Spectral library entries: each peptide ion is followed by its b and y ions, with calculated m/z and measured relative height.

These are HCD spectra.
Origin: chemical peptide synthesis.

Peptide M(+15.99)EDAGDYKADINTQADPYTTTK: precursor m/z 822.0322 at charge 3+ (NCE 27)
147.113	4	y1
248.160	8	y2
277.085	40	b2
349.208	11	y3
355.690	6	y6^2
392.112	40	b3
450.256	12	y4
463.149	20	b4
512.751	3	y9^2
520.171	4	b5
556.714	14	b10^2
563.275	8	y10^2
613.256	4	b11^2
635.198	12	b6
670.277	11	b12^2
710.372	100	y6
720.801	15	b13^2
784.830	6	b14^2
798.261	7	b7
820.349	6	b15^2
825.399	46	y7
833.918	6	y15^2
877.862	5	b16^2
896.436	70	y8
915.449	15	y16^2
926.356	3	b8
972.963	5	y17^2
997.393	3	b9
1001.474	33	y18^2
1024.495	28	y9
1036.992	19	y19^2
1094.506	41	y20^2
1112.420	14	b10
1125.542	27	y10
1159.027	8	y21^2
1225.504	11	b11
1239.585	17	y11
1339.547	7	b12
1352.669	4	y12
1440.595	4	b13
1467.696	2	y13
1538.733	5	y14

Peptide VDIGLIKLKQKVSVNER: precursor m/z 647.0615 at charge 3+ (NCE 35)
175.119	56	y1
215.103	56	b2
304.162	4	y2
328.187	5	b3
385.208	19	b4
416.238	8	y7^2
418.204	12	y3
480.267	2	y8^2
498.292	9	b5
517.273	11	y4
544.315	13	y9^2
600.857	22	y10^2
604.305	100	y5
611.376	2	b6
618.906	5	b11^2
664.904	55	y11^2
703.373	85	y6
721.446	50	y12^2
777.988	17	y13^2
806.499	99	y14^2
831.468	46	y7
852.555	5	b8
863.041	31	y15^2
920.554	40	y16^2
959.527	47	y8
1087.622	43	y9
1200.706	30	y10
1328.801	14	y11
1441.885	3	y12

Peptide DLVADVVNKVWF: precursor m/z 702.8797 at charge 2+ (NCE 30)
166.086	34	y1
229.118	6	b2
328.187	48	b3
352.166	50	y2
399.224	15	b4
514.251	23	b5
579.329	6	y4
613.319	27	b6
620.340	14	b11^2
693.372	18	y5
712.388	17	b7
792.440	27	y6
826.430	10	b8
891.509	8	y7
954.525	28	b9
1006.536	16	y8
1053.594	100	b10
1077.573	12	y9